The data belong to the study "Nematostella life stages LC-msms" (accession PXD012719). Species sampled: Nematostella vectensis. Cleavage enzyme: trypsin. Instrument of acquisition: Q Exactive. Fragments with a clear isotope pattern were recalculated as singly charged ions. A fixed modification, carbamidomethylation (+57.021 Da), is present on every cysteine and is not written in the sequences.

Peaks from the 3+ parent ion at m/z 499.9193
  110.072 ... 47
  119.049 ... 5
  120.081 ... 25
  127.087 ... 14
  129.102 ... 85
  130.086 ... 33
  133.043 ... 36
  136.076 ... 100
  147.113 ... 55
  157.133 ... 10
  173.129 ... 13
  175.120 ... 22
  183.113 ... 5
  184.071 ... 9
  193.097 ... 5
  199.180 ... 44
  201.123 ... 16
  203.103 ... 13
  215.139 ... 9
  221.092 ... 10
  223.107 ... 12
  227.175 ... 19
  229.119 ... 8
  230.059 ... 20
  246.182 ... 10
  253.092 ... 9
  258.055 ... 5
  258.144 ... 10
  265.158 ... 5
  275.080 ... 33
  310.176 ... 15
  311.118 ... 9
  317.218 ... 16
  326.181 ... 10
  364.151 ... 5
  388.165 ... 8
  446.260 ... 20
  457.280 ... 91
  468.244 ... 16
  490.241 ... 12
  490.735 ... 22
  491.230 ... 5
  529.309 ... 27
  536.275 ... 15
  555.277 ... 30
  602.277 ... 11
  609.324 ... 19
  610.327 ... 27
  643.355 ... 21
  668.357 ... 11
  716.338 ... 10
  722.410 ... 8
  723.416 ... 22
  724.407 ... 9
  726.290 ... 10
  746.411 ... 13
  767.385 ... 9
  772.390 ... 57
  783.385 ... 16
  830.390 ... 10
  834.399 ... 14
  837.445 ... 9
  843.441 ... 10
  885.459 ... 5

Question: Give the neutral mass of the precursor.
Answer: First m/z − 1.00728, then × 3: 1496.736 Da.

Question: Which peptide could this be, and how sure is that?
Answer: TKEENLDLSSAYK
ID confidence: almost certain
Other possibilities: none

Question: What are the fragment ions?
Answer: 136.076: immonium Y | 129.102: y1-H2O | 147.113: y1 | 130.086: y1-NH3 | 555.277: y5 | 468.244: y4 | 783.385: y7 | 310.176: y2 | 602.277: b5 | 668.357: y6 | 830.390: b7

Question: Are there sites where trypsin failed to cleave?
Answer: Missed cleavage count: 1; located after K2.

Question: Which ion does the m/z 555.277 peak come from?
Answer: The signal at m/z 555.277 corresponds to y5, namely the last 5 residues (SSAYK), charge 1+.

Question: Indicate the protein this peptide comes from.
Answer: Protein NDRG3 (NEMVEDRAFT_v1g208197, A7S803), residues 159 to 171.

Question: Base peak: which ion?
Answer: Assignment for m/z 136.076: immonium Y, i.e. the immonium ion of tyrosine.